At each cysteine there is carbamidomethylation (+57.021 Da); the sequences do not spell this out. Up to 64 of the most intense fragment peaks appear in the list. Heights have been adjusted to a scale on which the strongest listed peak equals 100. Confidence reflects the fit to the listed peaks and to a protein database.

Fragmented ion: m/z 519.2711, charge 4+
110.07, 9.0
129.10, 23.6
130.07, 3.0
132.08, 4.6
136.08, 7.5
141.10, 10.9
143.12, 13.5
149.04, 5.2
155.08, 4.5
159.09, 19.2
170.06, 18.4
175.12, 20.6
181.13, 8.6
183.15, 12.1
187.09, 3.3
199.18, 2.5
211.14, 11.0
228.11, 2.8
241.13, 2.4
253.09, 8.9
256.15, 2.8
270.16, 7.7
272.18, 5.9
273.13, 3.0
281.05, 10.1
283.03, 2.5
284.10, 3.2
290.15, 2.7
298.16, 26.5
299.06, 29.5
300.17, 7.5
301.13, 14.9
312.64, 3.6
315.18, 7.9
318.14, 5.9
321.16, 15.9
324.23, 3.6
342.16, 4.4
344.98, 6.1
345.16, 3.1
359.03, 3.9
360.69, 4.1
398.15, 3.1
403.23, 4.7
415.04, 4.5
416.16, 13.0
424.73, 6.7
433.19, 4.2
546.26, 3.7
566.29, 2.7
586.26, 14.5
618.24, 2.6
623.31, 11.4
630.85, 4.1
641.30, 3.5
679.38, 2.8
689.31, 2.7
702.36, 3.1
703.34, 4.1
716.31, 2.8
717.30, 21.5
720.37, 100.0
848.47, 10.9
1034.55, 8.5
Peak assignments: 110.07 (imm. H) | 136.08 (imm. Y) | 143.12 (a2) | 155.08 (int(PG)) | 159.09 (imm. W) | 175.12 (y1) | 183.15 (int(PL-CO)) | 211.14 (int(PL)) | 253.09 (int(HN(+0.98))) | 272.18 (int(IW-CO)) | 273.13 (int(YH-CO)) | 290.15 (y2) | 300.17 (int(IW)) | 301.13 (int(YH)) | 315.18 (int(WK)) | 318.14 (int(PGY)) | 324.23 (int(PLI)) | 360.69 (y6²⁺) | 403.23 (y3) | 416.16 (int(YHN(+0.98))) | 424.73 (y7²⁺) | 566.29 (y4) | 586.26 (b5) | 623.31 (y5) | 630.85 (y10²⁺) | 679.38 (y11²⁺) | 689.31 (a6) | 702.36 (y6-H2O) | 703.34 (y6-NH3) | 717.30 (b6) | 720.37 (y6) | 848.47 (y7) | 1034.55 (y8)
Best candidate: AVYHN(+0.98)MPLIWKPGYLDR - confident
Explained intensity: 62%
Order not fixed by the main ion series: A1-N5

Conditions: Species of origin: Homo sapiens. Proteins were subjected to digestion with trypsin. Method used for fragmentation: HCD.